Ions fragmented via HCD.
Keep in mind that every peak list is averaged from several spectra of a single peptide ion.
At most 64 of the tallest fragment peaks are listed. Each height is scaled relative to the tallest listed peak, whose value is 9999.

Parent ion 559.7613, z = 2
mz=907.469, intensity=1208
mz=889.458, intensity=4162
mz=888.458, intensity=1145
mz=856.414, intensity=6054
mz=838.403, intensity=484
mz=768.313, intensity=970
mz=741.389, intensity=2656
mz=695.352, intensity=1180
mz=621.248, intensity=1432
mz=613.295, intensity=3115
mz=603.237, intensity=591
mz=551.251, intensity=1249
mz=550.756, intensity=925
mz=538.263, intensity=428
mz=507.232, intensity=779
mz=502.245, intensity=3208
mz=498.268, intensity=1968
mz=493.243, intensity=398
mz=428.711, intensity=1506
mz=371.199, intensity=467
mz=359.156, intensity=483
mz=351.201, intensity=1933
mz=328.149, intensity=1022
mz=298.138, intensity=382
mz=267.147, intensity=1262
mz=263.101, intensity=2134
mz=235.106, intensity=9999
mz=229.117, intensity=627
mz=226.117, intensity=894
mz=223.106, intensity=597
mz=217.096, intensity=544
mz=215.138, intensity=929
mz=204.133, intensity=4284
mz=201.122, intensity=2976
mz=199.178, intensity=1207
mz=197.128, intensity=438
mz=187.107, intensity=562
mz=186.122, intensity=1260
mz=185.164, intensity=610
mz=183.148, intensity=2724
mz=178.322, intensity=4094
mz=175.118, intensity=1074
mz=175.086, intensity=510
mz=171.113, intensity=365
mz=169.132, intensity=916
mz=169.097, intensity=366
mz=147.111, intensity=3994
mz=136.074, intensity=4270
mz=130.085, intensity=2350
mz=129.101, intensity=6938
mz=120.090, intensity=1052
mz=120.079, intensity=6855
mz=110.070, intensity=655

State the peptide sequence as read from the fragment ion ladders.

The precursor, m/z 559.7613 with charge state 2+, has neutral mass 1117.508 Da.

y series, reading in from the C-terminus, initial value water plus a proton (19.018):
y1 147.111: +128.093 = K
y2 204.133: +57.022 = G
y3 351.201: +147.068 = F
y4 498.268: +147.067 = F
y5 613.295: +115.027 = D
y6 741.389: +128.094 = K
y7 856.414: +115.025 = D
How far from the last y ion to MH+? 262.10 = a mass that would fit D + F

Start at 1.007 (a proton) and follow the b series from the N-terminus:
b2 263.101: +262.094 = a mass that would fit D + F, or M + M
b ion 621.248: +358.147 = a gap, not read here
b ion 768.313: +147.065 = F
Step from the final b ion to the whole peptide (MH+ - H2O): 332.19 = a gap, not read here

Together the steps give [262.094 Da]DKDFFGK, with each open stretch written as its mass.

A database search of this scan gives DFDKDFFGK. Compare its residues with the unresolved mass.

Gap 262.094 -> DF (262.095)
Total: 1117.508 Da calculated, 1117.508 Da from the precursor.

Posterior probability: 0.99
Peak assignments: 120.079 immonium F; 129.101 y1-18; 130.085 y1-17; 147.111 y1; 186.122 y2-18; 187.107 y2-17; 204.133 y2; 235.106 a2; 263.101 b2; 351.201 y3; 359.156 DKD internal; 371.199 y6(2+); 428.711 y7(2+); 493.243 y8-18(2+); 498.268 y4; 502.245 y8(2+); 538.263 KDFF internal; 550.756 precursor-18(2+); 551.251 precursor-18(2+) isotope; 603.237 b5-18; 613.295 y5; 621.248 b5; 741.389 y6; 768.313 b6; 838.403 y7-18; 856.414 y7